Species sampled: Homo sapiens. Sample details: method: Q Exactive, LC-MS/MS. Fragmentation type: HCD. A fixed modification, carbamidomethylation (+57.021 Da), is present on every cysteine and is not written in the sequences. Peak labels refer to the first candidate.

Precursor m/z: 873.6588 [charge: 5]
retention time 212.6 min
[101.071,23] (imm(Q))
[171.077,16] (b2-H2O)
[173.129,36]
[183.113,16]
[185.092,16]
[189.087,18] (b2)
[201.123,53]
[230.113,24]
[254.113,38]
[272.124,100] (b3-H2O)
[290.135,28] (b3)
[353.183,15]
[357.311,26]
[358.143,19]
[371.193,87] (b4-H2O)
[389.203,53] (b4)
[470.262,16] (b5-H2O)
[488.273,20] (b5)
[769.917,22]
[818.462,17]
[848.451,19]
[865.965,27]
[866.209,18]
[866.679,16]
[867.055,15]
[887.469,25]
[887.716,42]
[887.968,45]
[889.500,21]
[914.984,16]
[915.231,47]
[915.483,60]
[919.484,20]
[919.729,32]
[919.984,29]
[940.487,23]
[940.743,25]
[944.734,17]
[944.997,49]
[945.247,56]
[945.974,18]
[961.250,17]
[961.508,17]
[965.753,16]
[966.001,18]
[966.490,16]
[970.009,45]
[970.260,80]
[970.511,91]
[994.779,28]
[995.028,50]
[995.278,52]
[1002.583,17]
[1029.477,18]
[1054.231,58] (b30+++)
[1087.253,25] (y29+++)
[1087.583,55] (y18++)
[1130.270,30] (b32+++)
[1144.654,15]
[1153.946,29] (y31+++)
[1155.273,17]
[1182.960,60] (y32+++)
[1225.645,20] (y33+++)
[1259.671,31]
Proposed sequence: STTVVTTQSAEVGAAETTLTELRRTVQSLEIDLDSMRNLK 90%
Precursor mass error: +0.8 ppm
Explained intensity: 31%
Backbone bonds with an ion: 11 of 39
Protein's organism: Homo sapiens
Neutral mass: 4363.258 Da
Order taken from the database: S1-T2, A10-E11, V12-L22, R23-E30, I31-D32, L33-K40